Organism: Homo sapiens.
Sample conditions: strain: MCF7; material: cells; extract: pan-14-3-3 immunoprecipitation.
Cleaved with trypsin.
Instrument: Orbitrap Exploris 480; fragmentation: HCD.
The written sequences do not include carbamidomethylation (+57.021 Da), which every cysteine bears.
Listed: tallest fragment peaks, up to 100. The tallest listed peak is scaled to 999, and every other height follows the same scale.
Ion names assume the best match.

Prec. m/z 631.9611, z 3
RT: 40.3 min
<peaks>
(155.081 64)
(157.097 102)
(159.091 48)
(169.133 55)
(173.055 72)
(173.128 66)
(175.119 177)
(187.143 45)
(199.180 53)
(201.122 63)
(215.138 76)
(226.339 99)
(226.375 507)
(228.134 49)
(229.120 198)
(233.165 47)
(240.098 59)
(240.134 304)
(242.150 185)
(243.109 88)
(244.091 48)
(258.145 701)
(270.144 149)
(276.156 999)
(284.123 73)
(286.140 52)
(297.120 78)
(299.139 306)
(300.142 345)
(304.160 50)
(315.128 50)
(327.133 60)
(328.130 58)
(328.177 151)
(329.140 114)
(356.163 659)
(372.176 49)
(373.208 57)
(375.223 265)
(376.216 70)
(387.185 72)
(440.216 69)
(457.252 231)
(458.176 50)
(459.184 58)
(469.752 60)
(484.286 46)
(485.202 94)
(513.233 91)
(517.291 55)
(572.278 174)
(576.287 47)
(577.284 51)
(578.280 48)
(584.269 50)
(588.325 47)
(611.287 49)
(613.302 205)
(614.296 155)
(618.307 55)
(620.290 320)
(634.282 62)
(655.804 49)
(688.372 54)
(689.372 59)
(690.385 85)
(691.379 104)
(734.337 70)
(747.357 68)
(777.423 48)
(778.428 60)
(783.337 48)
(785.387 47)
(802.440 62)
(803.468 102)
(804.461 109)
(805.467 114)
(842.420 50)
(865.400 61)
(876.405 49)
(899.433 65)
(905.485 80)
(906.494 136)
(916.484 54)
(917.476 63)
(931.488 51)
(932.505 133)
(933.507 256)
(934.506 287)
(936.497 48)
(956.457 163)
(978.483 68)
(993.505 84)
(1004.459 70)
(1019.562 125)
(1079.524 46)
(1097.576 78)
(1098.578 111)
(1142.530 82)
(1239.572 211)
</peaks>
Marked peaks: y1 at 175.119; a3 at 242.150; b3 at 270.144; y4 at 457.252; b6 at 513.233; y5 at 572.278; b7 at 584.269; y14-H2O^2+ at 611.287; y14^2+ at 620.290; y15^2+ at 655.804; b9-H2O at 734.337; y8 at 785.387; y9 at 842.420; y10 at 899.433; y11 at 956.457; y13 at 1142.530; y14 at 1239.572
Call: (+42.01)-AGVGDAAAPGEGGGGGVDGPQR [secure, 99%]
Theoretical neutral mass: 1892.8613 Da
Share of listed intensity explained: 18%
Backbone bonds with an ion: 12 of 21
Precursor neutral mass: 1892.861 Da
Residues the ladder does not order: A1-V3, G4-A6, G10-E11, G15-V17, G19-Q21